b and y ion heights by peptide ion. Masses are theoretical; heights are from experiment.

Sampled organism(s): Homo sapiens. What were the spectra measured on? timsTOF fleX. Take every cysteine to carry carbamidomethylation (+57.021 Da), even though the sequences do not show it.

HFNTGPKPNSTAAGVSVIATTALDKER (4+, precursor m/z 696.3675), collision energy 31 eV
BEGIN PEAKS
285.135(43) <b2>
366.206(35) <y6++>
432.257(65) <y3>
467.254(65) <y8++>
500.225(64) <b4>
547.283(31) <y4>
559.314(100) <y10++>
591.289(53) <b11++>
626.807(18) <b12++>
660.367(55) <y5>
662.326(29) <b13++>
690.836(49) <b14++>
731.405(59) <y6>
740.371(39) <b15++>
765.928(34) <y15++>
782.394(27) <b7>
832.452(28) <y7>
833.421(37) <b17++>
933.500(27) <y8>
1004.537(39) <y9>
1117.621(27) <y10>
1380.666(15) <b14>
END PEAKS

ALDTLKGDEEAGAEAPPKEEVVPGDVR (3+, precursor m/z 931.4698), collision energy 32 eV
BEGIN PEAKS
514.287(69) <b5>
696.878(92) <y13++>
761.399(91) <y14++>
999.511(73) <y9>
1047.503(100) <y20++>
1260.111(74) <b25++>
1271.611(25) <b13>
END PEAKS

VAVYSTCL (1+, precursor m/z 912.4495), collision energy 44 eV
BEGIN PEAKS
270.181(93) <b3>
292.133(59) <y2>
393.180(53) <y3>
433.245(58) <b4>
480.212(81) <y4>
520.277(74) <b5>
621.324(66) <b6>
643.276(100) <y5>
742.344(86) <y6>
781.355(52) <b7>
END PEAKS

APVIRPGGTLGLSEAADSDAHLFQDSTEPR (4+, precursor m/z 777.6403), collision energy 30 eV
BEGIN PEAKS
272.172(87) <y2>
481.793(51) <b10++>
510.303(43) <b11++>
537.351(100) <b5>
566.846(40) <b12++>
589.294(33) <y5>
610.362(54) <b13++>
674.883(20) <b14++>
704.321(70) <y6>
710.401(43) <b15++>
745.920(64) <b16++>
751.847(56) <y13++>
803.433(64) <b17++>
809.361(45) <y14++>
844.879(49) <y15++>
849.494(55) <b9>
880.398(57) <y16++>
944.919(80) <y17++>
988.435(83) <y18++>
1019.600(37) <b11>
1044.977(58) <y19++>
1073.488(7) <y20++>
1138.587(45) <b23++>
1219.716(20) <b13>
1286.102(36) <y25++>
END PEAKS

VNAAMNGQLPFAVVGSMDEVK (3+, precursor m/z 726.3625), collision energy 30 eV
BEGIN PEAKS
432.710(89) <y8++>
487.233(82) <b5>
639.824(83) <y12++>
696.366(93) <y13++>
708.323(32) <y6>
760.395(78) <y14++>
765.345(100) <y7>
786.356(40) <b8>
864.413(51) <y8>
899.440(15) <b9>
963.482(54) <y9>
1034.519(51) <y10>
1214.599(44) <b12>
1313.667(47) <b13>
END PEAKS

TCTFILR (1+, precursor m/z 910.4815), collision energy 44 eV
BEGIN PEAKS
262.086(55) <b2>
363.133(100) <b3>
510.202(48) <b4>
548.355(34) <y4>
623.286(47) <b5>
736.370(49) <b6>
END PEAKS

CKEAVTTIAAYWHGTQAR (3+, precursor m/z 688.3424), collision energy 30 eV
BEGIN PEAKS
289.133(60) <b2>
335.175(94) <y6++>
374.215(22) <y3>
418.175(32) <b3>
475.262(77) <y4>
489.213(61) <b4>
532.284(82) <y5>
604.803(79) <b11++>
669.343(100) <y6>
687.849(75) <y12++>
689.329(85) <b6>
738.373(47) <y13++>
766.372(78) <b13++>
787.907(74) <y14++>
823.426(61) <y15++>
855.422(51) <y7>
1018.485(9) <y8>
1045.535(46) <b10>
1089.522(69) <y9>
1273.644(8) <y11>
END PEAKS